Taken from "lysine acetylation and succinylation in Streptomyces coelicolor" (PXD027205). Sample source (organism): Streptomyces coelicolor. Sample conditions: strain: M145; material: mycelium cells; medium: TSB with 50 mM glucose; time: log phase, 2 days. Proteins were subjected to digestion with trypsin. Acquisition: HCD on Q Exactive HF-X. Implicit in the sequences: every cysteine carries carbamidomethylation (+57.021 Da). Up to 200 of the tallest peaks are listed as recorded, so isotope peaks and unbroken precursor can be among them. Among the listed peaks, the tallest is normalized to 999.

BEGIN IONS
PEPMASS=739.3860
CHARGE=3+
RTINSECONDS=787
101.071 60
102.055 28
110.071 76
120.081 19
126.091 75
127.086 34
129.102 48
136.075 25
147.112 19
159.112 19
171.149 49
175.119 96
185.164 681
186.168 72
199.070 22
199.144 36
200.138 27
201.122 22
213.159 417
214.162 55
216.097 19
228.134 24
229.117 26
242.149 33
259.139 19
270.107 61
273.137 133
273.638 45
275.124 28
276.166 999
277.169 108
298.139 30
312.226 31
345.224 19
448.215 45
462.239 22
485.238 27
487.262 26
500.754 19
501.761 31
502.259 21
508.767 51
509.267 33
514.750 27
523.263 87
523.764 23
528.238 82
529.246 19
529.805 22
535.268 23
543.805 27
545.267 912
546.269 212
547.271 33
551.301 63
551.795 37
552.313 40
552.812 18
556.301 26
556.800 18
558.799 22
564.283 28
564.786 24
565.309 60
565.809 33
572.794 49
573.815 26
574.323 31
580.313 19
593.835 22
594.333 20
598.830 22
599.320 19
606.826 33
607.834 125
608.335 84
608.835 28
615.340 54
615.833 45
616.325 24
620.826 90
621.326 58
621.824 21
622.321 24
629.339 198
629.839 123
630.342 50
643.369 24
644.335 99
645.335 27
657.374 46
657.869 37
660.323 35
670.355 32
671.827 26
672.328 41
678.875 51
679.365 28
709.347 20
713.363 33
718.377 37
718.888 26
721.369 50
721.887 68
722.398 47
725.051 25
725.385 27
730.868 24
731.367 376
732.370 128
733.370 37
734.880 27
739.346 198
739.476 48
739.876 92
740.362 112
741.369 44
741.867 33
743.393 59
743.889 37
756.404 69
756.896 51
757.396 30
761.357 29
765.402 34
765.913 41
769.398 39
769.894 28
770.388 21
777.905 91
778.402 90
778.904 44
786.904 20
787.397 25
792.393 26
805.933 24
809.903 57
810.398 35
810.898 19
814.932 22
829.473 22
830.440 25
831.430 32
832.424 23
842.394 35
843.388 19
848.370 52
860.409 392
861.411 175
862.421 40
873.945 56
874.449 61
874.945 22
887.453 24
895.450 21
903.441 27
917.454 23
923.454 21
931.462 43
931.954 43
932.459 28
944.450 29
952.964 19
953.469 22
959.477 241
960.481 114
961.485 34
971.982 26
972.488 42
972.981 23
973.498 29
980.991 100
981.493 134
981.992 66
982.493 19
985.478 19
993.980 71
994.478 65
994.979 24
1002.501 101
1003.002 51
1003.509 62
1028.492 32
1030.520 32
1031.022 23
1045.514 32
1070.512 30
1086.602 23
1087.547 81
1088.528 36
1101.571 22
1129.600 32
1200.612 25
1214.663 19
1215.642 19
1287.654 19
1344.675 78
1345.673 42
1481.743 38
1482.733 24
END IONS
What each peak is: immonium Q 101.071, immonium E 102.055, immonium H 110.071, internal VV-CO 171.149, y1 175.119, a2 185.164, a2 isotope 186.168, internal VV 199.144, internal QV-CO 200.138, internal SL 201.122, b2 213.159, b2 isotope 214.162, y4-NH3++ 216.097, internal QV 228.134, internal VE 229.117, internal LQ 242.149, y2-NH3 259.139, internal PGD 270.107, y5++ 273.137, y5++ isotope 273.638, internal HH 275.124, y2 276.166, y2 isotope 277.169, b3 312.226, y4 448.215, b9++ 508.767, b9++ isotope 509.267, internal VDK(+43.01)H 523.263, y5-NH3 528.238, y5-NH3 isotope 529.246, y10-H2O++ 535.268, y5 545.267, y5 isotope 546.269, y5 2nd isotope 547.271, b10-H2O++ 556.301, b10-H2O++ isotope 556.800, b10++ 565.309, b10++ isotope 565.809, b11-NH3++ 620.826, b11-NH3++ isotope 621.326, b11-NH3++ 2nd isotope 621.824, b11-NH3++ 3rd isotope 622.321, b11++ 629.339, b11++ isotope 629.839, b11++ 2nd isotope 630.342, y6 644.335, y6 isotope 645.335, b12-NH3++ 670.355, b12++ 678.875, y7-H2O 713.363, y7 731.367, y7 isotope 732.370, y7 2nd isotope 733.370, b13-NH3++ 734.880, b13++ 743.393, b13++ isotope 743.889, b14-H2O++ 777.905, b14-H2O++ isotope 778.402, b14-H2O++ 2nd isotope 778.904, b14++ 786.904, y15++ 809.903, y15++ isotope 810.398, y15++ 2nd isotope 810.898, y8-H2O 842.394, y8 860.409, y8 isotope 861.411, y8 2nd isotope 862.421, y16++ 895.450, y17-NH3++ 944.450, y17++ 952.964, y17++ isotope 953.469, y9 959.477, y9 isotope 960.481, y9 2nd isotope 961.485, y18-NH3++ 993.980, y18-NH3++ isotope 994.478, y18-NH3++ 2nd isotope 994.979, y18++ 1002.501, y18++ isotope 1003.002, y18++ 2nd isotope 1003.509, y10-NH3 1070.512, b10 1129.600, y11 1200.612, y12 1287.654, y13 1344.675, y13 isotope 1345.673, y14 1481.743
Candidate: IVVDK(+43.01)HHGSLQVESVPGDTR
Confidence: very low, 30%